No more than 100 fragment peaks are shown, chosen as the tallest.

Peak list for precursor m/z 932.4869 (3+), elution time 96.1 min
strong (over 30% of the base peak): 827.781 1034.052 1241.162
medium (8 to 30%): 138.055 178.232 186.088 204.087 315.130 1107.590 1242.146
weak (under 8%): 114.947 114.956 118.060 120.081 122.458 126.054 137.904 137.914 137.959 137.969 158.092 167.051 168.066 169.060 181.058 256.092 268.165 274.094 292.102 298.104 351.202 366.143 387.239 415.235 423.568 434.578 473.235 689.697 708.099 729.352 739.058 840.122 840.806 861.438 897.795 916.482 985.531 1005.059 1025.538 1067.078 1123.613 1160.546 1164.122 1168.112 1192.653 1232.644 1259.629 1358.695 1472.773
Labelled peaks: 473.235 = y4, 916.482 = y8, 1160.546 = y10, 1259.629 = y11, 1358.695 = y12, 985.531 = y17++, 1034.052 = y18++, 1107.590 = y19++, 1164.122 = y20++, 1192.653 = y21++, 1241.162 = y22++, 827.781 = y22+++, 186.088 = b2, 315.130 = b3, 729.352 = b7, 1025.538 = y18-NH3++, 1232.644 = y22-NH3++, 169.060 = b2-NH3, 298.104 = b3-NH3, 158.092 = a2, 268.165 = internal-PGL, 415.235 = internal-PGLF, 120.081 = immonium F
Sequences that fit:
- NAEPGLFPWQALIVVEDTSRVPNDK, probability 99%
Bond coverage: 12 of 24
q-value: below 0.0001

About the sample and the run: The peptides result from digestion with trypsin. Recorded with HCD fragmentation (instrument: Orbitrap Fusion Lumos).